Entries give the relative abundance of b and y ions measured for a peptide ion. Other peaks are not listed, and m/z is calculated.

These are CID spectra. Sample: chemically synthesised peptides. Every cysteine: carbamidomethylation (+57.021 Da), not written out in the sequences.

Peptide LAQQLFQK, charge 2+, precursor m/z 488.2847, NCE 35
147.113 70 y1
185.128 190 b2
275.171 130 y2
313.187 120 b3
396.224 999 y6^2
422.240 529 y3
431.743 240 y7^2
441.246 130 b4
535.324 300 y4
554.330 270 b5
663.382 569 y5
701.398 160 b6
791.441 759 y6
829.457 350 b7
862.478 190 y7

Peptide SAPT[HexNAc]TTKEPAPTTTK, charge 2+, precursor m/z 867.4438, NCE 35
422.724 10 y8^2
547.309 220 y5
560.256 20 b4
587.819 40 y11^2
618.346 20 y6
642.820 20 b11^2
693.343 20 b12^2
715.398 370 y7
739.883 20 y12^2
743.867 30 b13^2
788.409 999 y13^2
823.928 40 y14^2
844.441 220 y8
972.536 100 y9
1019.489 130 b8
1073.584 90 y10
1174.631 70 y11
1187.579 70 b10
1284.632 50 b11
1385.679 30 b12
1478.758 10 y12

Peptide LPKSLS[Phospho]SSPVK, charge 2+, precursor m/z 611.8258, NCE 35
211.144 110 b2
259.153 10 y5^2
270.181 10 b5^2
339.239 150 b3
343.234 220 y3
353.680 30 b6^2
397.196 30 b7^2
399.194 40 y7^2
426.271 70 b4
430.266 30 y4
442.710 30 y8^2
489.239 70 b9^2
506.757 999 y9^2
517.298 779 y5
538.773 160 b10^2
539.355 300 b5
555.284 869 y10^2
684.296 200 y6
706.354 30 b6
793.386 30 b7
797.380 140 y7
880.418 60 b8
884.412 410 y8
977.470 20 b9
1012.507 200 y9
1076.539 180 b10
1109.560 30 y10